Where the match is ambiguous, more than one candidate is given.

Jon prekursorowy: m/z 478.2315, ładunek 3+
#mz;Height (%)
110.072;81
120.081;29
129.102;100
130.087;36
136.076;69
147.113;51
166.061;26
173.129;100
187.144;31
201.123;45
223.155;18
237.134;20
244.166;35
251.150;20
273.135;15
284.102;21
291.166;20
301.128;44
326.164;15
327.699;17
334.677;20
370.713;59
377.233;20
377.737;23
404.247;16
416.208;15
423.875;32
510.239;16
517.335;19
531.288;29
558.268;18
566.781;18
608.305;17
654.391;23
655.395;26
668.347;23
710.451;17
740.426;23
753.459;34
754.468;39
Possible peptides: {"YHLGMYHERIN": 0.99}
Molecular formula: C64H93N19O17S
Error: +0.6 ppm
Intensity explained: 31%
Protein: 2-oxoglutarate dehydrogenase-like, mitochondrial (Ogdhl, E9Q7L0)
Location: 355-365
Organism: Mus musculus
Peaks accounted for:
| m/z | ion |
|---|---|
| 531.288 | y4 |
| 668.347 | y5 |
| 334.677 | y5^2 |
| 416.208 | y6^2 |
| 510.239 | y8^2 |
| 566.781 | y9^2 |
| 423.875 | y10^3 |
| 301.128 | b2 |
| 326.164 | y5-NH3^2 |
| 558.268 | y9-NH3^2 |
| 273.135 | a2 |
| 110.072 | Imm-H |
| 136.076 | Imm-Y |

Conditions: The analysed material came from Mus musculus. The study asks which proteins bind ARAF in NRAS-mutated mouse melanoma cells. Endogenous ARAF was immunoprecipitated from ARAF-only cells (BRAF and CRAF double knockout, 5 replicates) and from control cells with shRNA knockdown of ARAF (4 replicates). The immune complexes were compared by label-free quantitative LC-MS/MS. The sample: strain: NRAS-mutated mouse melanoma cells; material: cultured melanoma cells; medium: HAM F-12 with 10% fetal bovine serum; extract: anti-ARAF immunoprecipitation, on-bead tryptic digest. Digested with trypsin. MS instrument: Q Exactive HF-X | fragmentation: HCD.